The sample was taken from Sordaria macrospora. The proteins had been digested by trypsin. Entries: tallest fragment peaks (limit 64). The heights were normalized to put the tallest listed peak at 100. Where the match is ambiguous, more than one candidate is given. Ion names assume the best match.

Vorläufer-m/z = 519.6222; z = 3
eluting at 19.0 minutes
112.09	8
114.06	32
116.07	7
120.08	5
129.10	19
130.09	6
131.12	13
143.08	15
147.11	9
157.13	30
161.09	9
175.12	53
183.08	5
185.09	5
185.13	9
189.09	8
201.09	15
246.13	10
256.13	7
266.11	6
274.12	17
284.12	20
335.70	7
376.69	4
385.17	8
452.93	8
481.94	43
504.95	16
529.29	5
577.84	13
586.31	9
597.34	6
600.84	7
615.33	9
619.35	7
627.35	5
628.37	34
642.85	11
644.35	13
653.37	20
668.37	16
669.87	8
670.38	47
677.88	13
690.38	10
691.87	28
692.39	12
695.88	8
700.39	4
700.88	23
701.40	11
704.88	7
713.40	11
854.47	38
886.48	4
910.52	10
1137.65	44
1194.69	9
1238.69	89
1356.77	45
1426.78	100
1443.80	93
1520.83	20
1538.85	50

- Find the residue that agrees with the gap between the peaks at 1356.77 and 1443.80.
  The distance between the peaks is 87.03, which fits the residue mass of serine (S), 87.03.

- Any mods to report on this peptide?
  Yes - acetylation on the N-terminus.

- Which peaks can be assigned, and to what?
  immonium R-NH3: 112.09
b1: 114.06
ST-CO internal: 161.09
y1: 175.12
b2-H2O: 183.08
ST internal: 189.09
b2: 201.09
b3-H2O: 284.12
y5++: 335.70
b4-H2O: 385.17
y11+++: 452.93
y12+++: 481.94
y9++: 577.84
b11++: 627.35
y10++: 628.37
y5-NH3: 653.37
y11-NH3++: 670.38
b12++: 691.87
y12-H2O++: 713.40
y9-NH3: 1137.65
y10-NH3: 1238.69
y11: 1356.77
y12-NH3: 1426.78
y12: 1443.80

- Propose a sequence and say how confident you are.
  [Acetyl]-ASTTTQRVPLRER (prob. 99%)